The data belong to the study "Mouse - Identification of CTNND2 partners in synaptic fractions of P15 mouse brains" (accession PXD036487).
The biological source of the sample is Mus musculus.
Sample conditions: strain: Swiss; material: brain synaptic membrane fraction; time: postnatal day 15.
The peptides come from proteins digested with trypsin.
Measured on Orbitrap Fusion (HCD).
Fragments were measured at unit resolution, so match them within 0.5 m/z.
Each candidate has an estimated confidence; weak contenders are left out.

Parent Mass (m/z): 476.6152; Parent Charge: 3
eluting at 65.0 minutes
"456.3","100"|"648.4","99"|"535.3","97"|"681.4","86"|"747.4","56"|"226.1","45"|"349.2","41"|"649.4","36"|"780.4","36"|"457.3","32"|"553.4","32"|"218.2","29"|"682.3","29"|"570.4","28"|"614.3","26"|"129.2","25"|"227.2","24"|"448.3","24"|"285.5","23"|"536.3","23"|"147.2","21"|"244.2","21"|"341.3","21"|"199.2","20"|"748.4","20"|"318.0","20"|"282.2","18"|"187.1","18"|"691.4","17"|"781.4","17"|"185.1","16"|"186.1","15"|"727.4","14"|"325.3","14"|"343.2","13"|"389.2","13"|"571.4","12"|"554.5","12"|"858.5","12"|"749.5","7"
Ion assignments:
- 147.2: y1
- 218.2: y2
- 349.2: y3
- 448.3: y4
- 535.3: y5
- 648.4: y6
- 747.4: y7
- 244.2: b2
- 343.2: b3
- 456.3: b4
- 553.4: b5
- 681.4: b6
- 341.3: b6^2
- 780.4: b7
- 129.2: y1-H2O
- 858.5: y8-NH3
- 226.1: b2-H2O
- 457.3: b4+i
- 554.5: b5+i
- 649.4: y6+i
- 682.3: b6+i
- 748.4: y7+i
- 781.4: b7+i
Likeliest peptide: KDVLPQVLSVMAK
Reliability: 0.99
Also possible: -
Modifications: none; Calculated mass: 1426.8218 Da; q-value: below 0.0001; Species: Mus musculus